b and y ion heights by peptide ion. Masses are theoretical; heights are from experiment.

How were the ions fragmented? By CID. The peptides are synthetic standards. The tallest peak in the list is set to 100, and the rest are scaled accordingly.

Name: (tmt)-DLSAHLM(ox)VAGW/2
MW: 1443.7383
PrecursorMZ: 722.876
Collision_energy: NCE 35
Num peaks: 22
333.156 1 y3
345.197 9 b1
377.208 12 b5²⁺
432.224 3 y4
433.750 16 b6²⁺
458.281 4 b2
507.268 84 b7²⁺
545.313 4 b3
550.781 3 y10²⁺
556.802 85 b8²⁺
579.260 5 y5
592.321 100 b9²⁺
616.350 18 b4
620.831 84 b10²⁺
692.344 15 y6
753.409 19 b5
829.403 5 y7
866.493 19 b6
900.440 1 y8
987.472 1 y9
1013.529 7 b7
1100.556 7 y10

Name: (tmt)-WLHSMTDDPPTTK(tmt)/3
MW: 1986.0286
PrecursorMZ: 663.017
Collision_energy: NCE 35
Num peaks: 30
333.700 1 b3²⁺
338.216 7 y4²⁺
376.276 8 y1
377.216 4 b4²⁺
386.742 78 y5²⁺
416.250 1 b1
442.736 4 b5²⁺
444.255 2 y6²⁺
477.323 8 y2
493.260 4 b6²⁺
501.769 1 y7²⁺
529.334 3 b2
550.773 16 b7²⁺
578.371 8 y3
608.287 100 b8²⁺
617.813 1 y9²⁺
656.813 4 b9²⁺
666.393 3 b3
675.424 26 y4
705.340 1 b10²⁺
753.424 2 b4
755.864 2 b11²⁺
772.477 59 y5
806.387 2 b12²⁺
884.465 2 b5
887.504 7 y6
1002.531 2 y7
1100.540 3 b7
1103.578 2 y8
1215.567 28 b8

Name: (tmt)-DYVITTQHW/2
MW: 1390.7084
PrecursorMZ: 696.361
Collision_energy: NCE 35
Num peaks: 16
342.156 38 y2
345.197 8 b1
470.215 2 y3
508.260 11 b2
571.262 10 y4
594.317 89 b8²⁺
607.329 29 b3
672.310 15 y5
720.413 41 b4
785.394 6 y6
821.461 26 b5
884.462 3 y7
922.508 19 b6
1047.526 6 y8
1050.567 100 b7
1187.626 3 b8

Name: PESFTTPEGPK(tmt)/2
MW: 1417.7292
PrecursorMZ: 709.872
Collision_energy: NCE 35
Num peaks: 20
227.103 2 b2
314.135 3 b3
376.276 3 y1
378.726 2 y5²⁺
429.250 1 y6²⁺
461.203 3 b4
473.328 6 y2
479.774 1 y7²⁺
530.350 14 y3
562.251 3 b5
596.824 3 y9²⁺
659.393 3 y4
663.298 13 b6
756.445 100 y5
857.493 15 y6
889.394 3 b8
946.415 2 b9
958.541 11 y7
1105.609 2 y8
1192.641 3 y9

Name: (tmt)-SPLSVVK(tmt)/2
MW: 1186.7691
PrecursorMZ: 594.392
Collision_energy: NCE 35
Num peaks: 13
317.202 37 b1
376.276 26 y1
414.255 1 b2
436.294 2 y6²⁺
475.344 26 y2
527.339 10 b3
574.413 12 y3
614.371 10 b4
661.445 23 y4
713.440 16 b5
774.529 5 y5
812.508 17 b6
871.581 100 y6